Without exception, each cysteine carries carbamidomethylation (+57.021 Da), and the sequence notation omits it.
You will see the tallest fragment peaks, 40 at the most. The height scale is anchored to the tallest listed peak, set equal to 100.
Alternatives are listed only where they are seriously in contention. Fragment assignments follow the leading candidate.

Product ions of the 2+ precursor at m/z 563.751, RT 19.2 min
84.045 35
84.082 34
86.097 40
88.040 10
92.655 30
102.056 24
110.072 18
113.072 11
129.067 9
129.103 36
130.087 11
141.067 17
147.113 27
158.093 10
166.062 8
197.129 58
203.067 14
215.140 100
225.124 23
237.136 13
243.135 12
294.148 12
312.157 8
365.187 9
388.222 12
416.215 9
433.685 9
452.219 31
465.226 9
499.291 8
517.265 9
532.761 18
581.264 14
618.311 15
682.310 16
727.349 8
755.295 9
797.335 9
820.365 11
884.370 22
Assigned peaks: [(84.045, "Imm-E-18"), (84.082, "Imm-K-17"), (86.097, "Imm-L/I"), (88.040, "Imm-D"), (102.056, "a1"), (129.103, "y1-18"), (130.087, "y1-17"), (147.113, "y1"), (203.067, "int SD"), (215.140, "a2"), (225.124, "b2-18"), (243.135, "b2"), (294.148, "y2"), (312.157, "b3-18"), (365.187, "y3"), (388.222, "y4-64"), (433.685, "y8-18^2+"), (452.219, "y4"), (517.265, "y5-64"), (581.264, "y5"), (618.311, "y6-64"), (682.310, "y6"), (797.335, "y7"), (884.370, "y8")]
Leading candidate: ELSDTESAM[Oxidation]K
Estimated confidence: 0.99
Alternatives: none
Molecular formula: C44H75N11O21S | Backbone bonds with an ion: 8 of 9 | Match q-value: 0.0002 | Protein match: Multifunctional protein CAD (CAD, A0A671UBA5)

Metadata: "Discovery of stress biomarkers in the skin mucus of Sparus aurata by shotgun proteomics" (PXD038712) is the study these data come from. The sample was obtained from Sparus aurata. Experimental condition: material: skin mucus; treatment: hypoxia. Cleavage enzyme: trypsin. These spectra were measured on Q Exactive.